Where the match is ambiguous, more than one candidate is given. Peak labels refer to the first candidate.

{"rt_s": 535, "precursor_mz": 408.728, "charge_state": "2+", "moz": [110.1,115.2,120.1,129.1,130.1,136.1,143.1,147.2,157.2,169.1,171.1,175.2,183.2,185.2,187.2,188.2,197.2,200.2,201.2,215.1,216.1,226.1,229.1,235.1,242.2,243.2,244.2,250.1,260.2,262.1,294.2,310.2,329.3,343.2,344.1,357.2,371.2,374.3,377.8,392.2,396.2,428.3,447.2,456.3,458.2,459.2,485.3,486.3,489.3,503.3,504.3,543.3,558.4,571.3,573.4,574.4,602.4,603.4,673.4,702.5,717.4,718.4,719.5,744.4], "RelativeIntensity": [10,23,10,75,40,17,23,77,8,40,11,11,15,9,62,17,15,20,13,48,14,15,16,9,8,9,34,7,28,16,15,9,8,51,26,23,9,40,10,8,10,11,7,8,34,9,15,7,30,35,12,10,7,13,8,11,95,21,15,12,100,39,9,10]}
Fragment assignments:
ion	m/z
y1	147.2
y2	260.2
y3	374.3
y4	503.3
y5	602.4
y6	717.4
b2	215.1
y1-18	129.1
y2-18	242.2
y3-17	357.2
y4-18	485.3
b2-18	197.2
a2	187.2
y2-17 or y4-18^2	243.2
y4+i	504.3
y5+i	603.4
y6+i	718.4
Candidates:
  VDVENIK (prob. 0.99)
Elemental formula: C35H61N9O13 | Neutral mass: 815.441 Da | Stretches of unproven order: none

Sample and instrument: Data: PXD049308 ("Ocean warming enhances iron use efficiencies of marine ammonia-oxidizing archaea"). organism=Nitrosopumilus maritimus SCM1. Sample conditions: strain: SCM1; material: whole cells; medium: trace metal clean medium with 1 mM ammonia. enzyme=trypsin. The peptides were measured on Orbitrap Fusion. MS2 resolution: low (0.5 m/z tolerance).